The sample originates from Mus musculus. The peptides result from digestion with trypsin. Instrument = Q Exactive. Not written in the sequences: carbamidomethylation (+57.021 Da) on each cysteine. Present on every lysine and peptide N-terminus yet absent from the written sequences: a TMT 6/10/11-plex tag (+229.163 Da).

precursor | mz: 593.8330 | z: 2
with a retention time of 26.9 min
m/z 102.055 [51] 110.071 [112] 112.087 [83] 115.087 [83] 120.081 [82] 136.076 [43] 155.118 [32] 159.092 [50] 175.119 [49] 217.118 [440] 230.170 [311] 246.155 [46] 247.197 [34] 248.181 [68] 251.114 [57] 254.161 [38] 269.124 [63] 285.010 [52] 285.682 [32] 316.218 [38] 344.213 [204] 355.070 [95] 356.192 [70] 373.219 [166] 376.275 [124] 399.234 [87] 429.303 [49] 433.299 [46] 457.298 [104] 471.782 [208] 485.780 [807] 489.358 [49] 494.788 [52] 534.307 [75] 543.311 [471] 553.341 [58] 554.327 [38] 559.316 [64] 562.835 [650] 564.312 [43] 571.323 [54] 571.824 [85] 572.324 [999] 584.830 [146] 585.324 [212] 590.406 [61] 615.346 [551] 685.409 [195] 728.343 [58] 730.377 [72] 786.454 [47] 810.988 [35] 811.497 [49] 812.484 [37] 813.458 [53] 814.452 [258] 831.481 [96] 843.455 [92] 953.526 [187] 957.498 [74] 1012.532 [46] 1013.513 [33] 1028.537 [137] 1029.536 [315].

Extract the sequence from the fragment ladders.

The 2+ precursor at m/z 593.8330 corresponds to a neutral mass of 1185.651 Da.

y series | from C-terminus | start H2O + H+ (19.018):
y2 217.118: +198.100 = a gap, perhaps P + T
y3 373.219: +156.101 = R
y5 615.346: +242.127 = a gap, perhaps E + L/I
y6 730.377: +115.031 = D
y7 843.455: +113.078 = L/I
Delta (MH+ - last y): 343.20 = N with the terminal +229.16

The b series goes from the N-terminus, and its starting value is a proton (1.007):
b1 344.213: +343.206 = N with the terminal +229.16
b2 457.298: +113.085 = L/I
b3 572.324: +115.026 = D
b4 685.409: +113.085 = L/I
b5 814.452: +129.043 = E
Step from the last b ion to MH+ less water: 354.20 = unidentified residues

So far the sequence reads NLDLER(198.100 Da), with masses in place of the unread parts. Mass does not tell L from I, so L stands for either.

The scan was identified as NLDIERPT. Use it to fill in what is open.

198.100 Da is PT, whose residues add up to 198.100.
Its calculated mass is 1185.656 Da, and the precursor gives 1185.651.

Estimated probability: 99%
Peaks accounted for: 102.055 y1-H2O, 112.087 R-NH3 immonium, 217.118 y2, 230.170 cleaved tag, 254.161 RP internal, 316.218 a1, 344.213 b1, 356.192 y3-NH3, 373.219 y3, 399.234 IER internal, 429.303 a2, 457.298 b2, 485.780 b6++, 534.307 b7++, 572.324 b3, 584.830 precursor-H2O++, 585.324 precursor-NH3++, 615.346 y5, 685.409 b4, 730.377 y6, 786.454 a5, 814.452 b5, 843.455 y7, 953.526 b6-NH3